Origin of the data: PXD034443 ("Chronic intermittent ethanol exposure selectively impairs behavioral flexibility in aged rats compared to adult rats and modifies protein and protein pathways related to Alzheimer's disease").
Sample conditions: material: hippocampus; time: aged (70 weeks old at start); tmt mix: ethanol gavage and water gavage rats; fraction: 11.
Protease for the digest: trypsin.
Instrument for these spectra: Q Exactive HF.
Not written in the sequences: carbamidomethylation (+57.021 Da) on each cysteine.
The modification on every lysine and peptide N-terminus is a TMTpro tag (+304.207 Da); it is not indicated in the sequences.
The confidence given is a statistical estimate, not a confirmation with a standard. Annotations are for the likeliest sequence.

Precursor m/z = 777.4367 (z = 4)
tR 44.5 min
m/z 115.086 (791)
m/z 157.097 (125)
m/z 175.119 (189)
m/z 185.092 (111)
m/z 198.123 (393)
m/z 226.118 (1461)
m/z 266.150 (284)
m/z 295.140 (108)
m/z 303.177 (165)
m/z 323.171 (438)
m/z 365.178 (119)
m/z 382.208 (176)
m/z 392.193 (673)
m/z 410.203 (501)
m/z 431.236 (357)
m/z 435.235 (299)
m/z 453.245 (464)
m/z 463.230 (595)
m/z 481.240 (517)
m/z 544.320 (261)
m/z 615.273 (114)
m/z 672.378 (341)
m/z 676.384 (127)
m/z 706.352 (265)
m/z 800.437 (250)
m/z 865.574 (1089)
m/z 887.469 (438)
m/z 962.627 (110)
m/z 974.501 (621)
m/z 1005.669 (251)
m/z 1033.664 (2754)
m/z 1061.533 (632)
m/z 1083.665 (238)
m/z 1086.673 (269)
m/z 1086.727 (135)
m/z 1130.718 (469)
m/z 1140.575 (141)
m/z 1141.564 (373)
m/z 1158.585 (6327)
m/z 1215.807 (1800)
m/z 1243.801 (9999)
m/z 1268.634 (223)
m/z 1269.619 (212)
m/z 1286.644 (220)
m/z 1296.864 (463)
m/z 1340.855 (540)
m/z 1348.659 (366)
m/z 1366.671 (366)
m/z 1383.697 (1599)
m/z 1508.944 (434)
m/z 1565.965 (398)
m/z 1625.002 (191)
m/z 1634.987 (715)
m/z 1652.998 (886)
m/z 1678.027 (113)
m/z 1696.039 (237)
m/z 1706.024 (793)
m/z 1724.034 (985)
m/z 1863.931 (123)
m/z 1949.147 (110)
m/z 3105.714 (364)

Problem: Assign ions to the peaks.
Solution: 1243.80 [b6]; 1158.59 [y10]; 1033.66 [b4]; 1215.81 [a6]; 1383.70 [y12]; 226.12 [int. PQ]; 865.57 [b2]; 1724.03 [b12]; 1653.00 [b11]; 1706.02 [b12-18]; 1634.99 [b11-18]; 1061.53 [y9]; 974.50 [y8]; 1340.86 [b7]; 481.24 [int. PPAGSA]; 410.20 [int. PQPS]; 1130.72 [b5]; 887.47 [y7]; 323.17 [int. PQP]; 1508.94 [b9]; 1565.97 [b10]; 198.12 [int. PQ-28]; 1141.56 [y10-17]; 1366.67 [y12-17]; 431.24 [y3]; 672.38 [y5]; 435.24 [y7-18(2+)]; 266.15 [int. PAP]; 544.32 [y4]; 1005.67 [a4]; 800.44 [y6]; 1696.04 [a12]; 1268.63 [y11-18]; 1286.64 [y11]; 1269.62 [y11-17]; 1625.00 [a11]; 175.12 [y1]; 303.18 [y2]; 1140.58 [y10-18]; 157.10 [int. PS-28]; 1863.93 [y18]; 615.27 [int. PSSSQQ]; 185.09 [int. PS]; 1949.15 [b14]; 962.63 [b3]

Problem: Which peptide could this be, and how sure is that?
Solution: QKPAPLPPAGSAPQPSSSQQIQQR (0.99)

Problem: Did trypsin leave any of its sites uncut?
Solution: No, none.

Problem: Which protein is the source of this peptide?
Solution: Protein phosphatase 1, regulatory subunit 13B (Ppp1r13b, A0ABK0LM46), residues 594 to 617.

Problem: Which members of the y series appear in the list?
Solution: y1, y2, y3, y4, y5, y6, y7, y8, y9, y10, y11, y12 and y18.

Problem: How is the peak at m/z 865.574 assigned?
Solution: At m/z 865.574: b2, corresponding to the first 2 residues (QK), charge 1+.